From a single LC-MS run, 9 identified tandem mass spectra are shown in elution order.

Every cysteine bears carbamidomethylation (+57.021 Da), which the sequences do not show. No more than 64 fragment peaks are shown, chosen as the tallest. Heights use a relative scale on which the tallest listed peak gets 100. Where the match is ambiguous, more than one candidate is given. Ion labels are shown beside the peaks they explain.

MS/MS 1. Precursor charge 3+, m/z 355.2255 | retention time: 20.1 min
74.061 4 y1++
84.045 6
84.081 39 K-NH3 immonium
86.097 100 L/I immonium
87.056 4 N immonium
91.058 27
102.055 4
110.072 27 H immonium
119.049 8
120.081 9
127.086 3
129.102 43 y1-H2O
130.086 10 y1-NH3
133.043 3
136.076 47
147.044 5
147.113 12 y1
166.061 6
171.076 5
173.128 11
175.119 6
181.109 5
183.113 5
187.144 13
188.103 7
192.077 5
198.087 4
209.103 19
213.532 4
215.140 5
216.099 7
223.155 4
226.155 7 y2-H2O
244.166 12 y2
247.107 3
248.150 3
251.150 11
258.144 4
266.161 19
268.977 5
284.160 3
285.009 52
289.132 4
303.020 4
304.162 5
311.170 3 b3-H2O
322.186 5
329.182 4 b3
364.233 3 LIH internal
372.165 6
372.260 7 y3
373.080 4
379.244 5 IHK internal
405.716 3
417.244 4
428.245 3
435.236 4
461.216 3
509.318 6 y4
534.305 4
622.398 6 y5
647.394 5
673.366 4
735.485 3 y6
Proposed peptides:
1. LNTLIHKPK - confident

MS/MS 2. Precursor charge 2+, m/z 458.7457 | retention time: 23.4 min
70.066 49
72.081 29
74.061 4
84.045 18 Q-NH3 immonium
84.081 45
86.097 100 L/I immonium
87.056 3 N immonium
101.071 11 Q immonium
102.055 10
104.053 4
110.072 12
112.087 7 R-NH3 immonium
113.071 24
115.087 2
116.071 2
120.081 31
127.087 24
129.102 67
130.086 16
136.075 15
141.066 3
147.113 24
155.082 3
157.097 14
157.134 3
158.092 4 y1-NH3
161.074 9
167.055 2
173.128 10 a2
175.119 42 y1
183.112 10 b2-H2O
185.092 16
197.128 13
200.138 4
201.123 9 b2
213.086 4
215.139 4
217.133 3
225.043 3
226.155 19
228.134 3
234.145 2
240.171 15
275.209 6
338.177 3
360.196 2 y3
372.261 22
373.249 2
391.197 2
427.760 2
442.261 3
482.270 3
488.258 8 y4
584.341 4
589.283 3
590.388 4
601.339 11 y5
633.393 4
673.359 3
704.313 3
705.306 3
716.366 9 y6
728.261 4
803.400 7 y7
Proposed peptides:
1. LSDLQNAR - confident

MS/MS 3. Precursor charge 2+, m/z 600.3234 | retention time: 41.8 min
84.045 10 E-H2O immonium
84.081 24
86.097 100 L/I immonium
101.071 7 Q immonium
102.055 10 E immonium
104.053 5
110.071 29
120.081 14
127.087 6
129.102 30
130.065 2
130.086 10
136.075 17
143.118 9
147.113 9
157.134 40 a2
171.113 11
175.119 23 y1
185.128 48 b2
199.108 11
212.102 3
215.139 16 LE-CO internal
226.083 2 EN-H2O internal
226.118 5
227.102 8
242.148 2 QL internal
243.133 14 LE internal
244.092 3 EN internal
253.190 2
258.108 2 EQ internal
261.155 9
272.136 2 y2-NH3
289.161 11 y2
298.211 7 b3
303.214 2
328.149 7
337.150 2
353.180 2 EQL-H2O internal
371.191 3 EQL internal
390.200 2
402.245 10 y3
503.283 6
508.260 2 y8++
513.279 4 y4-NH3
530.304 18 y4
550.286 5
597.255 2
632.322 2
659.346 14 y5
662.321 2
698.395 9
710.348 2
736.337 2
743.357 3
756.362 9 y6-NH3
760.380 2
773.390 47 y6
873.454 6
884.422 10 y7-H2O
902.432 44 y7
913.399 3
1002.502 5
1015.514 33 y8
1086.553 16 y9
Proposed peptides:
1. LALENEQLNR - confident

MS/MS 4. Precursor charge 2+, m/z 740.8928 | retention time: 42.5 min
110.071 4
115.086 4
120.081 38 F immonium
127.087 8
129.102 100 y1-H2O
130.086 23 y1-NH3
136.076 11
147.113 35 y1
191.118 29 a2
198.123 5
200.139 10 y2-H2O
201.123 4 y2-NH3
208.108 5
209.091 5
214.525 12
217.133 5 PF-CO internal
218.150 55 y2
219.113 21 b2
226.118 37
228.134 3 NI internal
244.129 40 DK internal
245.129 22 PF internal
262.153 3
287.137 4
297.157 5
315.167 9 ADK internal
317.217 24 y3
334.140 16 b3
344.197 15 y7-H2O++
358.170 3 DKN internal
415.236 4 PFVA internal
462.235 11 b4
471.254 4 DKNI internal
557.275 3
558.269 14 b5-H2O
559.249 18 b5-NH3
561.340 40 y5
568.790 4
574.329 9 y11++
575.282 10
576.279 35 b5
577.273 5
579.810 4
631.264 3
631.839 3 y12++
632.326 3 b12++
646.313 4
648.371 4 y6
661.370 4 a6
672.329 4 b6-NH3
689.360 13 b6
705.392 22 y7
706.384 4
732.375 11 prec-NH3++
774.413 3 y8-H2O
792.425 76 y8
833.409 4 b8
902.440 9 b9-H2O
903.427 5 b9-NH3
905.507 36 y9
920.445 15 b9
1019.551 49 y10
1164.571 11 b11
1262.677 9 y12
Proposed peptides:
1. FADKNISGSPFVAK - confident

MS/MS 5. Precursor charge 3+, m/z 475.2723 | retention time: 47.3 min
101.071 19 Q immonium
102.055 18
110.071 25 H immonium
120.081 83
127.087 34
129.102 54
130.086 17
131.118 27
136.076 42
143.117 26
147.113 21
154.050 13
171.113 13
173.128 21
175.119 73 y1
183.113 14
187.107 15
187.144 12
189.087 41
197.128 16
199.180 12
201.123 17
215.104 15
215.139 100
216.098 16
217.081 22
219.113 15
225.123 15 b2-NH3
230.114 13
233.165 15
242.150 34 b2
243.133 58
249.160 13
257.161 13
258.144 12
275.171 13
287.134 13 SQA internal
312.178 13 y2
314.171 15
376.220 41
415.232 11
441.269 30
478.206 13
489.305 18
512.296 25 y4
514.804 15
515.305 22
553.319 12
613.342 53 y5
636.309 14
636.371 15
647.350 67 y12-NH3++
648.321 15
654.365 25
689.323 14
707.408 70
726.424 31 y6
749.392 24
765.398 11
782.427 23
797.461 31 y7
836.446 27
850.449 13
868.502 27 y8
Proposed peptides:
1. LQVSQAALTSLHR - confident

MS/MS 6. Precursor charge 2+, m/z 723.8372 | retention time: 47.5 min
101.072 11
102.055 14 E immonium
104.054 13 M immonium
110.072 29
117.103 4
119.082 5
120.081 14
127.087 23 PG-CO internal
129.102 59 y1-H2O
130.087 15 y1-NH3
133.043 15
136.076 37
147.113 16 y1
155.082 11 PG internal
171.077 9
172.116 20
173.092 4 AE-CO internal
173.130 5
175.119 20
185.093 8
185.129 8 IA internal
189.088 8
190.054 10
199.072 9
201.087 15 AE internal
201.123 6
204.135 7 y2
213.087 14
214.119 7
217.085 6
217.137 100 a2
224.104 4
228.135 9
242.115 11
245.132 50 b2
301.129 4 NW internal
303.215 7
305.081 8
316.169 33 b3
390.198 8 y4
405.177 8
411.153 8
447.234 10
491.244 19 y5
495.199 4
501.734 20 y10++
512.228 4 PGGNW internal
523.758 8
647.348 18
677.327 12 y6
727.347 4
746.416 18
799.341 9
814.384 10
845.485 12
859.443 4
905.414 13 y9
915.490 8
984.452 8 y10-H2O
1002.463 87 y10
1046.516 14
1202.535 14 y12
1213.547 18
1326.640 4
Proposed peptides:
1. MIAEPGGNWTGEGK - confident

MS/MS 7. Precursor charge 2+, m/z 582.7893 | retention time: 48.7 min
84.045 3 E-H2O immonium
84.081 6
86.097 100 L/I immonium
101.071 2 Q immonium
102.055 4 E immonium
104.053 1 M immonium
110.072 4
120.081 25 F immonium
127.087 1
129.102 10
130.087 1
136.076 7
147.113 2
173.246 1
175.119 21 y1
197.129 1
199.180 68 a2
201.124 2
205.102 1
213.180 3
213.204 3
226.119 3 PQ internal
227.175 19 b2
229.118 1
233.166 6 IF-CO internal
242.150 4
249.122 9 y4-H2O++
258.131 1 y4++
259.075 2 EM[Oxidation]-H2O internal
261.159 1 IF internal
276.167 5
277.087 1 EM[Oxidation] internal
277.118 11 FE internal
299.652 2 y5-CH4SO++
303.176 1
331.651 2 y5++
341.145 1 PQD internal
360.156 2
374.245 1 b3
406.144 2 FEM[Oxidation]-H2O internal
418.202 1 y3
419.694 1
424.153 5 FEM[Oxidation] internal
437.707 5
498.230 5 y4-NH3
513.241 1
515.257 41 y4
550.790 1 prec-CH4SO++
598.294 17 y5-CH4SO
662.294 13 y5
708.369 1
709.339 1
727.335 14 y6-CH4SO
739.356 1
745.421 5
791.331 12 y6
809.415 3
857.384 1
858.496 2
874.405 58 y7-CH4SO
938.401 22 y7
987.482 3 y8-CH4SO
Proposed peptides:
1. LIFEM[Oxidation]PQDR - confident

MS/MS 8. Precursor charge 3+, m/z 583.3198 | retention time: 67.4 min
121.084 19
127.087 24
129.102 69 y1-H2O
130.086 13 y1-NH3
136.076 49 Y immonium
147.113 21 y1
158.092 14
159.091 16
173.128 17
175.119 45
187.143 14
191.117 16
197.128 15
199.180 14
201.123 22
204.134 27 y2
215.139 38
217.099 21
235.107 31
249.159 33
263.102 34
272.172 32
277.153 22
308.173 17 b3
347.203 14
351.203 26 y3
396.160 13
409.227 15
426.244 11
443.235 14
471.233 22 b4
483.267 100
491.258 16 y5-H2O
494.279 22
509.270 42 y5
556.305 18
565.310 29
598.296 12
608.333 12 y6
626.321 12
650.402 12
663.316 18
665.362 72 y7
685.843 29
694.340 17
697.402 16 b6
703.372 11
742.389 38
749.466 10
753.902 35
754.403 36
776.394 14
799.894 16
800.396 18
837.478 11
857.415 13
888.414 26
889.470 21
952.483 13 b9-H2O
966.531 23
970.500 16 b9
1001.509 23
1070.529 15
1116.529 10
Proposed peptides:
1. IGHYIIGDTLGVGTFGK - confident

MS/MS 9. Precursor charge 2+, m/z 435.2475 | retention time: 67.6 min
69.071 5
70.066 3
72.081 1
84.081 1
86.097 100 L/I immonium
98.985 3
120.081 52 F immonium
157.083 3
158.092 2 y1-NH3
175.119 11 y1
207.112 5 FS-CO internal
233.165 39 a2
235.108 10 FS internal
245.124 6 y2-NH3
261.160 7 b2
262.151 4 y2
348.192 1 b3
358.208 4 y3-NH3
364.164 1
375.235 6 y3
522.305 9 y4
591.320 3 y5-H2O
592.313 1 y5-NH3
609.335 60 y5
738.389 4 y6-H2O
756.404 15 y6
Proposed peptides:
1. IFSFLSR - confident

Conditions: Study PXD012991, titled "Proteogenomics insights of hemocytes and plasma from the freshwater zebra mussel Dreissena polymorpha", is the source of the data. Species sampled: Dreissena polymorpha. Enzyme: trypsin. The measurements were made on Q Exactive.